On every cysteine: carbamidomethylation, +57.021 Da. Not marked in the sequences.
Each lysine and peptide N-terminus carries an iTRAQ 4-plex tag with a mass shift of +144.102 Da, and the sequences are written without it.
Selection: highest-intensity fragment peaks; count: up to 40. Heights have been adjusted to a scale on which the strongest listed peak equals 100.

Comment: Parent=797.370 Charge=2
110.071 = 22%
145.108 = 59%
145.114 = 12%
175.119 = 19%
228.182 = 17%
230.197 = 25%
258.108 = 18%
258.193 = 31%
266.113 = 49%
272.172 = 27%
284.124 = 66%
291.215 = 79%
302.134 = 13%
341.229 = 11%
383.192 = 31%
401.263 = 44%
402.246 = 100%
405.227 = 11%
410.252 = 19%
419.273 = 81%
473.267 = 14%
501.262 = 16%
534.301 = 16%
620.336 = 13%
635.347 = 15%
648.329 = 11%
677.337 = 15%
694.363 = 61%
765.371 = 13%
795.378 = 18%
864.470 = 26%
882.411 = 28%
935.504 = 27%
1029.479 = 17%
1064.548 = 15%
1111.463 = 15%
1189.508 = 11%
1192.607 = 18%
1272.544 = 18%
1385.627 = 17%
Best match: LM[Oxidation]CFSCTDQK
Probability correct: 99%
Chemical formula: C60[13C]6H108N16[15N]2O21S3
Monoisotopic mass: 1592.7241 Da
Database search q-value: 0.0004
Protein match: Lymphocyte antigen 6E (Ly6e, Q64253)
Species: Mus musculus
Measured neutral mass: 1592.725 Da
Peptide ends: one end was not made by the enzyme
Order not fixed by the main ion series: none
Peaks accounted for: y(2)-NH3 402.246, y(2) 419.273, y(1) 291.215, tag ion 145.108, y(2)-H2O 401.263, b(1) 258.193, y(6) 882.411, a(1) 230.197, y(5) 795.378, y(9)-CH4SO 1272.544, y(7) 1029.479, b(3)-CH4SO 501.262, y(3) 534.301, b(8)-CH4SO 1111.463, y(4) 635.347, prec-CH4SO++ 765.371, b(4)-CH4SO 648.329, b(2)-CH4SO 341.229, b(2) 405.227, y(8) 1189.508

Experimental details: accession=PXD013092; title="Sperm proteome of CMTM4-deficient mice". Source species: Mus musculus. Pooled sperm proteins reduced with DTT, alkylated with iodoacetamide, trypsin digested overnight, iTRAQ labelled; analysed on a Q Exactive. Sample conditions: material: sperm; itraq mix: Cmtm4 knockout and wild type. Enzymatic digestion was performed using trypsin. These spectra were measured on Q Exactive.